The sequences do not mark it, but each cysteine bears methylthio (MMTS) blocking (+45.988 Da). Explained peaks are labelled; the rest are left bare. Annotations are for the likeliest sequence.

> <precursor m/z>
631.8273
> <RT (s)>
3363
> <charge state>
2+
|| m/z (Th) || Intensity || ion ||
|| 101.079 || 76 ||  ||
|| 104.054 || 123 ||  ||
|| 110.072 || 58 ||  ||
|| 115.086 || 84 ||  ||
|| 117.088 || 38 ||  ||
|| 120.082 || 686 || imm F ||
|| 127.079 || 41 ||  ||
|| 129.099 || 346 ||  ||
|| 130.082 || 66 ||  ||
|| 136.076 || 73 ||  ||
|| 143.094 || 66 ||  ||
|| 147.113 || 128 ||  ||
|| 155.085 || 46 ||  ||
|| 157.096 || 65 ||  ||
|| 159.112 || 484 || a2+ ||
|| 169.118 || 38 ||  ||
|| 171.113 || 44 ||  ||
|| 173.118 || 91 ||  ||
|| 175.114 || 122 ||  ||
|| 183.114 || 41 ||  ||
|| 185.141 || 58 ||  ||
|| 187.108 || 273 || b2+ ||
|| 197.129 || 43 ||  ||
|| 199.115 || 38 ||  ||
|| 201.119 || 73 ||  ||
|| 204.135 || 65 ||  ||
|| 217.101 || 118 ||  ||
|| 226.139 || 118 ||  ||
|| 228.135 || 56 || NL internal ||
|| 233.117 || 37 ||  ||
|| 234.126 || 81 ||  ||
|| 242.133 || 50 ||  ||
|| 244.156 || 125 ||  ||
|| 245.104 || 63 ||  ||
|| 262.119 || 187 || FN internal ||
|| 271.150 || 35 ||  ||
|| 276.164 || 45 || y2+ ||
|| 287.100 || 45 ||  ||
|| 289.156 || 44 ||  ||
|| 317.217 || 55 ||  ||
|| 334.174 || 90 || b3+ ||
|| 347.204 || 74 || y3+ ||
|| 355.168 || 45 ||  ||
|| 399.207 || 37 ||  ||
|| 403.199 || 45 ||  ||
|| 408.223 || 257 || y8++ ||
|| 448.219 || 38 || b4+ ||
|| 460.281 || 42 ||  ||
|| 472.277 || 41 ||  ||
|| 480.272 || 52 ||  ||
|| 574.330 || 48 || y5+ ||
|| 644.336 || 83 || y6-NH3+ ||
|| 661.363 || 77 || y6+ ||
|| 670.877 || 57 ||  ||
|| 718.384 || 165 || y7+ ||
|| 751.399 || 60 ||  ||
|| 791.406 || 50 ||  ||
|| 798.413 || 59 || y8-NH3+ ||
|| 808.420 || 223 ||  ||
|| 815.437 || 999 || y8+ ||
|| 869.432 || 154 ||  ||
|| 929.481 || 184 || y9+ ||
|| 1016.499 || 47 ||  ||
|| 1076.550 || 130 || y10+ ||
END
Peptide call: SVFNPGSNLATR
Match probability: 0.99
Modifications: none | Elemental formula: C54H87N17O18 | Monoisotopic mass: 1261.6415 Da | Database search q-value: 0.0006 | Precursor neutral mass: 1261.640 Da

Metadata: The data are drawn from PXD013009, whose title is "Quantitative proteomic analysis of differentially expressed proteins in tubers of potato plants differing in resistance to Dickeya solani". The biological material was derived from Solanum tuberosum. Experimental condition: material: tuber tissue. enzyme=trypsin. Acquisition instrument: Q Exactive.